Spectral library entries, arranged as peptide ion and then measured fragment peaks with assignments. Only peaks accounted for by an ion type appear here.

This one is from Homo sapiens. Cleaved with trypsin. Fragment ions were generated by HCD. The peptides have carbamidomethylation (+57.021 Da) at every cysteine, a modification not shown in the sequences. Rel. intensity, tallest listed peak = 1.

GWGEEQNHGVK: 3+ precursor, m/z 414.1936
{110.072, 0.046} "imm H"
{129.102, 0.387} "y1-H2O"
{130.086, 0.319} "y1-NH3"
{147.113, 0.365} "y1"
{159.076, 0.312} "internal GE-CO"
{159.091, 0.123} "imm W"
{187.071, 0.372} "internal GE"
{216.113, 1.000} "a2"
{226.096, 0.051} "b2-H2O"
{244.107, 0.426} "b2"
{246.180, 0.075} "y2"
{294.156, 0.040} "internal HGV"
{303.203, 0.233} "y3"
{333.172, 0.059} "y6-NH3(2+)"
{397.201, 0.446} "y7-H2O(2+)"
{408.197, 0.046} "internal NHGV"
{440.261, 0.177} "y4"
{461.723, 0.223} "y8-H2O(2+)"
{490.234, 0.048} "y9-H2O(2+)"
{499.238, 0.591} "y9(2+)"
{537.280, 0.037} "y5-NH3"
{554.305, 0.177} "y5"
{665.328, 0.180} "y6-NH3"
{682.360, 0.152} "y6"
{793.396, 0.073} "y7-H2O"
{811.398, 0.321} "y7"
Estimated confidence: 99%

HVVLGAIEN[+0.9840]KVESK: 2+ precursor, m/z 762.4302
{110.072, 0.339} "imm H"
{129.103, 0.149} "y1-H2O"
{147.114, 0.099} "y1"
{209.141, 0.892} "a2"
{234.147, 0.143} "y2"
{237.136, 1.000} "b2"
{318.194, 0.364} "b3-H2O"
{336.204, 0.365} "b3"
{345.180, 0.050} "y3-H2O"
{363.192, 0.132} "y3"
{421.297, 0.037} "a4"
{449.288, 0.249} "b4"
{462.256, 0.055} "y4"
{506.314, 0.050} "b5"
{577.355, 0.107} "b6"
{590.358, 0.121} "y5"
{594.843, 0.028} "y11(2+)"
{690.445, 0.042} "b7"
{693.906, 0.042} "y13(2+)"
{705.387, 0.111} "y6"
{753.927, 0.088} "prec-NH3(2+)"
{834.429, 0.054} "y7"
{934.515, 0.032} "b9"
{947.516, 0.110} "y8"
{1018.559, 0.091} "y9"
{1075.571, 0.416} "y10"
{1188.663, 0.277} "y11"
{1287.726, 0.691} "y12"
{1386.817, 0.101} "y13"
Estimated confidence: 99%